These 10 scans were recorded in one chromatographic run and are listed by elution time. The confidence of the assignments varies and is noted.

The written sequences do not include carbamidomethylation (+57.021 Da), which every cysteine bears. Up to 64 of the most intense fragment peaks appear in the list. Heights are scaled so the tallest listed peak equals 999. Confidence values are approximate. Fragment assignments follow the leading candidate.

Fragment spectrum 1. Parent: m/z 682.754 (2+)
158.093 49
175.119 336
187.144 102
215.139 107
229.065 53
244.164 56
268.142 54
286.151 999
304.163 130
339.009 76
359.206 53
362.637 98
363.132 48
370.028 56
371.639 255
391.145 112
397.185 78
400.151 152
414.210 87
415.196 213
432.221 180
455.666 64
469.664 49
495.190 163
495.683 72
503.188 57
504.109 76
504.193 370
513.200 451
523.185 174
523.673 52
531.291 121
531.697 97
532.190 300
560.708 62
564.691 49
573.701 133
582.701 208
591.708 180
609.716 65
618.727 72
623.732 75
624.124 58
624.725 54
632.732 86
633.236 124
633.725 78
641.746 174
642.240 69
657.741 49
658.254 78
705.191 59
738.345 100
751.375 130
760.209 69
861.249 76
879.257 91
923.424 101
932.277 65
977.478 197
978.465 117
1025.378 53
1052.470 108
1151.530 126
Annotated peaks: nothing assigned
Peptide call: none found
Neutral mass: 1363.493 Da

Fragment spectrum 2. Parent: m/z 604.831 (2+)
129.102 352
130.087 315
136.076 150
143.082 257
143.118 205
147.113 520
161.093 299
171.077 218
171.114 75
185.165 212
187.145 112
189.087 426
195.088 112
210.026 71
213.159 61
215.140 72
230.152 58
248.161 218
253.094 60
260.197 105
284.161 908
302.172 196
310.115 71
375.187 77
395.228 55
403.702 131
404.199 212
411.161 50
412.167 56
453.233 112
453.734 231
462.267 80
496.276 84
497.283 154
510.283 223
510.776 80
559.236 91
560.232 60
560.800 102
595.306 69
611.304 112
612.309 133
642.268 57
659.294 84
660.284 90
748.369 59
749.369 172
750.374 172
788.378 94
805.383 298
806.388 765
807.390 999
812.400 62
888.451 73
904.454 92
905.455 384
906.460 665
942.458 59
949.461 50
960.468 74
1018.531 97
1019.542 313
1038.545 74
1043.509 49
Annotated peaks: nothing assigned
Peptide call: no peptide assigned
Neutral mass: 1207.647 Da
Seems to contain ions of: STLVGHDTFTK/2 at m/z 603.31, with y1 147.113, b2 189.087, y2 248.161, b3 302.172, y3 395.228, y4 496.276, y5 611.304, y7 805.383, y8 904.454

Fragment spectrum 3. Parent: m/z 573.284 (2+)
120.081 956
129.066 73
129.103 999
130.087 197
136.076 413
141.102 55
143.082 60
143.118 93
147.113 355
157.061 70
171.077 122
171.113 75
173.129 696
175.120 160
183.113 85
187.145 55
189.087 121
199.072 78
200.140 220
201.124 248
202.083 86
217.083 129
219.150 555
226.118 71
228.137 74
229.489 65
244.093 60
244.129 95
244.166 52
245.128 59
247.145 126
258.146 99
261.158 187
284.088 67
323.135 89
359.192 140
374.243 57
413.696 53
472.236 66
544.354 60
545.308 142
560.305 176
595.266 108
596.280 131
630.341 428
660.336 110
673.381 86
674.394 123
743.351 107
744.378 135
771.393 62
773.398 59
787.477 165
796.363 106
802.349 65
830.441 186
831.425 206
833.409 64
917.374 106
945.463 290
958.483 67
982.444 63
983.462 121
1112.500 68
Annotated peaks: nothing assigned
Peptide call: no reliable match
Neutral mass: 1144.553 Da

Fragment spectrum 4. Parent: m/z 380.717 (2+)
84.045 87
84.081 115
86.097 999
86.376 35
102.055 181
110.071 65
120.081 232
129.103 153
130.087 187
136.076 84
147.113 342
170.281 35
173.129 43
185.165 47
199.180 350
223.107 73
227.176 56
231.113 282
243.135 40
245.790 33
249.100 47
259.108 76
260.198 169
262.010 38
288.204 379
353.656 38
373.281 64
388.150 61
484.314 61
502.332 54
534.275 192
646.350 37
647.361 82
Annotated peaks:
y1 +K	147.113
y2 +L	260.198
y3 +L	373.281
y4 +E	502.332
b3 +GSN	259.108
b4 +E	388.150
y1-H2O	129.103
y1-NH3	130.087
y4-H2O	484.314
a3	231.113
internal LL-CO	199.180
internal LL	227.176
internal EL	243.135
immonium E-H2O	84.045
immonium K-NH3	84.081
immonium L/I	86.097
immonium E	102.055
Peptide call: GSNELLK
Assignment confidence: 65%
Neutral mass: 759.419 Da

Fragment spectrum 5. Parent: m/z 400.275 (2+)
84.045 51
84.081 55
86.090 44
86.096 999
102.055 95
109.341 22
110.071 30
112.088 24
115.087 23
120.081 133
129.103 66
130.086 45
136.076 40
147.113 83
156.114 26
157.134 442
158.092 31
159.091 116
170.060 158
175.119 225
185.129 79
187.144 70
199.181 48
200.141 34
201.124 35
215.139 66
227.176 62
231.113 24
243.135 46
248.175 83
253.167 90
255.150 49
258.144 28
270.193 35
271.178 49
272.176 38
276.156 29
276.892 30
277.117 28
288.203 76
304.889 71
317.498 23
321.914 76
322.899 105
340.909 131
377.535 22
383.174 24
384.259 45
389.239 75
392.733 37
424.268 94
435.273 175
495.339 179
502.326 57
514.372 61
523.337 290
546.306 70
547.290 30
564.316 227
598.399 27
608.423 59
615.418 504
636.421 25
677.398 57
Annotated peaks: nothing assigned
Peptide call: none found
Neutral mass: 798.535 Da

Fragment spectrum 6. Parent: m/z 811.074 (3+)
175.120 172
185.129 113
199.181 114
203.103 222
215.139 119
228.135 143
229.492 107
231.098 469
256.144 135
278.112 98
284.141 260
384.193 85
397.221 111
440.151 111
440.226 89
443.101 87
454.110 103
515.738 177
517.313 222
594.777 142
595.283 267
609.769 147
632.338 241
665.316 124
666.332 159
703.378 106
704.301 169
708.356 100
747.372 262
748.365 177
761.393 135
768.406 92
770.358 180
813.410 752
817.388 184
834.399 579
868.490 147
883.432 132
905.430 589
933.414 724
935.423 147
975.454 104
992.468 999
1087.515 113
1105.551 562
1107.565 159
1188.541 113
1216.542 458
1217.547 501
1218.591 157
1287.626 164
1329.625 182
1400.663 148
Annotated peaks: nothing assigned
Peptide call: no confident match
Neutral mass: 2430.200 Da

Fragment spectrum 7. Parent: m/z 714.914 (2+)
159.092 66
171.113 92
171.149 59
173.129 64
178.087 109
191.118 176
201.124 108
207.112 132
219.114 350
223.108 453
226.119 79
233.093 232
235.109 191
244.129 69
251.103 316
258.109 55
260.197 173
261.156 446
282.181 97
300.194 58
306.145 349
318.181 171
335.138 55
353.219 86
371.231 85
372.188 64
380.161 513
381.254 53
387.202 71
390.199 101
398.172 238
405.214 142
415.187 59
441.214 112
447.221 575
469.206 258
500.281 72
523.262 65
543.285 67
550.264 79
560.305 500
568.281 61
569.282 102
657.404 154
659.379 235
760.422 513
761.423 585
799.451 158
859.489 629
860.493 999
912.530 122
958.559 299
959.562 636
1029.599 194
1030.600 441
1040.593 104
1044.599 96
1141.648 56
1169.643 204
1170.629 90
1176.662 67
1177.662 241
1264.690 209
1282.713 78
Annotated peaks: nothing assigned
Peptide call: none found
Neutral mass: 1427.813 Da

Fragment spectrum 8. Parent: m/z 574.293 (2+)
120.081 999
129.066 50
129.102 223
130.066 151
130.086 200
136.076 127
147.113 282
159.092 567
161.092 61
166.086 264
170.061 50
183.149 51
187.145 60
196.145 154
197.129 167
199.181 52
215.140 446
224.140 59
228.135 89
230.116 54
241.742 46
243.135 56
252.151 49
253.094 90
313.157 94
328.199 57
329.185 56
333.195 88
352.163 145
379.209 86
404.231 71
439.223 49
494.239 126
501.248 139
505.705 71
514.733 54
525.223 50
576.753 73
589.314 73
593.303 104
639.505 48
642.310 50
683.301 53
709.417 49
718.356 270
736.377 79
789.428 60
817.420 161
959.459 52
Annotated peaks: nothing assigned
Peptide call: no confident match
Neutral mass: 1146.571 Da

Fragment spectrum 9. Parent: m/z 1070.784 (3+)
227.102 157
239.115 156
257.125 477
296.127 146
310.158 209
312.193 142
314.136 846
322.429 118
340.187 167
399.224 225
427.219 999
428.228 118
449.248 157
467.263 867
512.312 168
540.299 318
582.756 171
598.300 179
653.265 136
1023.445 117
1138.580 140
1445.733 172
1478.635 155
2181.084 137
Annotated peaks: nothing assigned
Peptide call: unassigned
Neutral mass: 3209.330 Da

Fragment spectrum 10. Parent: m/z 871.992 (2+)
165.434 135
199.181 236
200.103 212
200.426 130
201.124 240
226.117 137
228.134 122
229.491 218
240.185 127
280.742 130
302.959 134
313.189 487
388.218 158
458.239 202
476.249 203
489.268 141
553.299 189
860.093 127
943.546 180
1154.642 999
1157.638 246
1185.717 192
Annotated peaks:
y4	489.268
y10	1154.642
b2 +QA	200.103
b3 +I	313.189
b4 +Y	476.249
b4-H2O	458.239
internal NL	228.134
internal PLDNL	553.299
Peptide call: QAIYIPLDNLIINDK
Assignment confidence: 90%
Backbone bonds with an ion: 5 of 14
Neutral mass: 1741.969 Da

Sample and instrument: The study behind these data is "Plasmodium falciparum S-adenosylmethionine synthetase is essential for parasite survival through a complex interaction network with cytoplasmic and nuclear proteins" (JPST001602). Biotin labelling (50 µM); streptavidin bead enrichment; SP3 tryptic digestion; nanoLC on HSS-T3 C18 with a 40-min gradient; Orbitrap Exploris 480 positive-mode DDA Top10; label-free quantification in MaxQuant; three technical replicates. Recorded for this sample: organism: Plasmodium falciparum; strain: NF54; extract: streptavidin pull-down of biotinylated proteins; method: nanoLC-MS/MS Orbitrap Exploris 480 DDA positive mode. The enzyme used for digestion was trypsin. Dissociation method: HCD.